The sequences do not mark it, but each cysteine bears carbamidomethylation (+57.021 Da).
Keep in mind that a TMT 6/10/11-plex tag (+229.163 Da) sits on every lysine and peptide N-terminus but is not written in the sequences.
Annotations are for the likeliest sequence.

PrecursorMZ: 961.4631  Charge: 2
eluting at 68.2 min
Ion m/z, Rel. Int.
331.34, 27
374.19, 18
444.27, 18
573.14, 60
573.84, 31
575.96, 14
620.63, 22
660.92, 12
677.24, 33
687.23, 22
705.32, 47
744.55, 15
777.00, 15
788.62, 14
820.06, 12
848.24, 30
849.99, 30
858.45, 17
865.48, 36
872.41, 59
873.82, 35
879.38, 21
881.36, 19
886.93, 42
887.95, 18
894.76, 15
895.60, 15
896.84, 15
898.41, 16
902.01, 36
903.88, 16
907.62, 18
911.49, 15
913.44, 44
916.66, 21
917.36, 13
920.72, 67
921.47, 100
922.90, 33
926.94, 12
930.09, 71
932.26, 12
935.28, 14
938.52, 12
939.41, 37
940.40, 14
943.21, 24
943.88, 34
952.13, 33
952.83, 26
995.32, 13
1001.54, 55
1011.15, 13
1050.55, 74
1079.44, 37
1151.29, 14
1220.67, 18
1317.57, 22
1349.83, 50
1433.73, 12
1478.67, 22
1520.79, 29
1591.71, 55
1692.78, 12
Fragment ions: {"y(4)": 444.27, "y(5)": 573.14, "y(8)": 872.41, "y(9)": 1001.54, "y(13)": 1433.73, "y(14)": 1520.79, "y(15)": 1591.71, "b(5)": 705.32, "b(7)": 921.47, "b(8)": 1050.55, "b(11)": 1349.83, "b(12)": 1478.67, "b(5)-H2O": 687.23, "a(2)": 374.19, "y(3) or b(1)": 331.34, "precursor-H2O²⁺": 952.13}
Peptide call: TASSESEEPSDELGVR (prob. 99%)
Mods: only the fixed ones | Formula: C75[13C]4H129N20[15N]O34 | Theoretical neutral mass: 1920.9115 Da | Matched intensity: 38% | Bond coverage: 8 of 15 | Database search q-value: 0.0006 | Protein's organism: Paratrimastix pyriformis

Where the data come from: In terms of species, the sample is from Paratrimastix pyriformis. Recorded for this sample: material: cells; tmt channels: differential centrifugation subcellular fractions (LOPIT). Protease used: trypsin. Spectra from Orbitrap Fusion, fragmentation method CID. Fragment masses are of low resolution, good to about 0.5 m/z.